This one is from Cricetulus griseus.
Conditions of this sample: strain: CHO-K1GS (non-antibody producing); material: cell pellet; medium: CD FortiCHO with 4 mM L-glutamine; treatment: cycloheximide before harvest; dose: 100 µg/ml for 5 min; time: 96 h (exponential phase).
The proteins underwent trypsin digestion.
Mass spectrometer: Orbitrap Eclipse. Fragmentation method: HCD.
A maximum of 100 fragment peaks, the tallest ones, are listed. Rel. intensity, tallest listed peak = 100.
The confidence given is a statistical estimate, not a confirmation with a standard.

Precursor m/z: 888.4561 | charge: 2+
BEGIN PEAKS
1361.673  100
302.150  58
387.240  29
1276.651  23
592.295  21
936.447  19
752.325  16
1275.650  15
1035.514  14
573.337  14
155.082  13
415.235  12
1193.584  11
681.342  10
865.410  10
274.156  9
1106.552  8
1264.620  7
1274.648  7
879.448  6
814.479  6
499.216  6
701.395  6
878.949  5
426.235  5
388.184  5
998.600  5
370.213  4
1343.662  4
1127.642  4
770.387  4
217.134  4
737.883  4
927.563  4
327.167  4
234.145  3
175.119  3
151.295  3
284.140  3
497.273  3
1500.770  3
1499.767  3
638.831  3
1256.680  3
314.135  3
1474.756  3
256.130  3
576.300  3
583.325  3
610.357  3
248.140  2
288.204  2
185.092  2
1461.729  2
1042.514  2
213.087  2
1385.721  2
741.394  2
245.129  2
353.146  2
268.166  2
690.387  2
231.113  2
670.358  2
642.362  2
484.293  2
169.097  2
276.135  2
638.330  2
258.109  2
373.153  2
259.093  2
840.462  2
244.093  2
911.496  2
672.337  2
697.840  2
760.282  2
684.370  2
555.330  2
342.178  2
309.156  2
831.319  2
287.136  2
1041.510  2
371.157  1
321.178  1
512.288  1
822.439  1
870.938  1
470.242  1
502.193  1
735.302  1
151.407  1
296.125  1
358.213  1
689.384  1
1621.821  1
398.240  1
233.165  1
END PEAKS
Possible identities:
* GPFLPASAVALC(cam)PSSSSK, probability 0.99
Modified residues: carbamidomethylation on C12
Molecular formula: C78H126N20O25S
Theoretical neutral mass: 1774.8924 Da
Error: +3.0 ppm
Intensity explained: 68%
Cleavages seen: 13 of 17
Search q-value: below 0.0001
Protein match: FAST kinase domain-containing protein 4 (Tbrg4, G3HMC7)
Protein's organism: Cricetulus griseus
Precursor neutral mass: 1774.898 Da
Order not shown by the fragments: G1-P2, P13-S15, S17-K18
Peak identities: b2 (155.082); int. PA (169.097); int. PS (185.092); int. PF-CO (217.134); y2 (234.145); int. PF (245.129); int. PAS (256.130); a3 (274.156); b3-H2O (284.140); b3 (302.150); y3 (321.178); int. PASA (327.167); int. PFL (358.213); a4 (387.240); b4 (415.235); int. PASAV (426.235); a5 (484.293); int. PASAVA (497.273); b5 (512.288); a6 (555.330); b6 (583.325); y6 (592.295); a7 (642.362); b7 (670.358); y14-H2O++ (672.337); y14++ (681.342); y7-NH3 (735.302); y15++ (737.883); b8 (741.394); y7 (752.325); b9 (840.462); y8 (865.410); parent-H2O++ (879.448); b10 (911.496); y9 (936.447); y10 (1035.514); y11 (1106.552); y12 (1193.584); y13 (1264.620); y14-H2O (1343.662); y14 (1361.673); y15 (1474.756); y16 (1621.821)